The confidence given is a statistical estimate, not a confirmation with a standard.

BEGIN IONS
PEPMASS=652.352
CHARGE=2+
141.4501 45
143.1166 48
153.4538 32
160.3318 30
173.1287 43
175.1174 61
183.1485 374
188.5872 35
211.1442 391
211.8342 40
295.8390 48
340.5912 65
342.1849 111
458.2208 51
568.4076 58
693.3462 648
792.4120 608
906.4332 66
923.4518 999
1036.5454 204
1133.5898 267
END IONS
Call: GLPLMVFANWR (almost certain)
Modifications: none; Theoretical neutral mass: 1302.6907 Da; Explained intensity: 89%; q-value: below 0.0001; Species: Homo sapiens; Measured neutral mass: 1302.689 Da; Specificity: one end was not made by the enzyme; Residues whose order the peaks leave open: G1-L2, F7-W10
Peak assignments:
ion	m/z
a2	143.1166
y1	175.1174
int(LP-CO)	183.1485
int(LP)	211.1442
int(PLM)	342.1849
y5	693.3462
y6	792.4120
y7-NH3	906.4332
y7	923.4518
y8	1036.5454
y9	1133.5898

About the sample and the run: Organism(s): Homo sapiens. Sample details: strain: HCT116; material: cells; treatment: doxorubicin and biotin; dose: doxorubicin 1 µM; biotin 50 µM; time: 24 h; medium: McCoy's 5A with dialyzed FBS; extract: streptavidin enrichment of biotinylated proteins. The protease used was trypsin. Note that the instrument was Q Exactive. Note that fragments of known charge are reported as if singly charged.